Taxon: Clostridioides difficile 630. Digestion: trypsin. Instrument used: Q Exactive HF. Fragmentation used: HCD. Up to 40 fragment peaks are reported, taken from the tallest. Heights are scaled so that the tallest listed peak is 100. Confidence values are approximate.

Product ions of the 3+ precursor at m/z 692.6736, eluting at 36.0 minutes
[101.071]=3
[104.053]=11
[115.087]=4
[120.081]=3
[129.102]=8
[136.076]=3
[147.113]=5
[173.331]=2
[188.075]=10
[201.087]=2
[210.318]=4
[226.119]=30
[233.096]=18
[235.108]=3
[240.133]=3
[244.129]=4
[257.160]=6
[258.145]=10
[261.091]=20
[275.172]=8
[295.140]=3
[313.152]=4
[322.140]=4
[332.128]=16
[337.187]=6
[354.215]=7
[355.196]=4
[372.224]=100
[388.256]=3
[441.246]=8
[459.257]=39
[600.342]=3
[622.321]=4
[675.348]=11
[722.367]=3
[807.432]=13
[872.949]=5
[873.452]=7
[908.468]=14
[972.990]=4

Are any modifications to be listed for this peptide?
Negative.

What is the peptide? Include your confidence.
MEAMGLEDRPATKEEIQK
Chance of being right: 99%

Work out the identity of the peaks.
147.113 y1; 275.172 y2; 388.256 y3; 600.342 y10^2+; 807.432 y14^2+; 872.949 y15^2+; 908.468 y16^2+; 972.990 y17^2+; 261.091 b2; 332.128 b3; 129.102 y1-H2O; 257.160 y2-H2O; 258.145 y2-NH3; 233.096 a2; 101.071 imm Q; 104.053 imm M; 873.452 y15^2+ M+1

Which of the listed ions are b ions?
b2 and b3.

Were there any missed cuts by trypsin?
After K13; 1 in total.